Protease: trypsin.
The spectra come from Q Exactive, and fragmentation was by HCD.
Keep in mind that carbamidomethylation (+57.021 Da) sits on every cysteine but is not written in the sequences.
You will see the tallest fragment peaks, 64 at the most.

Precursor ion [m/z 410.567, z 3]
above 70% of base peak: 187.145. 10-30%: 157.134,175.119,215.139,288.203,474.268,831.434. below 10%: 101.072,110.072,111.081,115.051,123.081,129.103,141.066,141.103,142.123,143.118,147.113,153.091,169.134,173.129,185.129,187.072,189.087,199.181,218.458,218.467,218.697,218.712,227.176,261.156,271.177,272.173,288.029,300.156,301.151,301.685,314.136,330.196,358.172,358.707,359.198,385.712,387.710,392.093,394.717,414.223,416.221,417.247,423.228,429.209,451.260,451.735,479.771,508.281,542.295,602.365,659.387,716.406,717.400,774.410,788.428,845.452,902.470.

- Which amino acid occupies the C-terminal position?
  That is arginine (R).

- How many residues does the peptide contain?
  It contains 10 residues.

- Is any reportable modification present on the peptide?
  Yes, modified as follows: a diglycine remnant of ubiquitin on K6.

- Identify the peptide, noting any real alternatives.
  TLLADK(+114.04)GEIR, firm

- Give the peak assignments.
  175.119: y1+
288.203: y2+
417.247: y3+
474.268: y4+
716.406: y5+
358.707: y5++
831.434: y6+
416.221: y6++
902.470: y7+
451.735: y7++
508.281: y8++
215.139: b2+
271.177: y2-NH3+
187.145: a2+
157.134: internal-LA-CO
185.129: internal-LA
187.072: internal-AD
199.181: internal-LL-CO
227.176: internal-LL
300.156: internal-LAD
358.172: internal-DK(+114.04)
429.209: internal-ADK(+114.04)
542.295: internal-LADK(+114.04)

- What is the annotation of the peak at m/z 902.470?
  What appears at m/z 902.470 is y7+, namely the last 7 residues (ADKGEIR), charge 1+.

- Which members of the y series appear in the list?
  y1, y2, y3, y4, y5, y6, y7 and y8.

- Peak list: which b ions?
  b2.

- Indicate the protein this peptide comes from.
  Metastasis-associated protein MTA1 (MTA1, Q13330), residues 159 to 168 (shared; other genes: 1).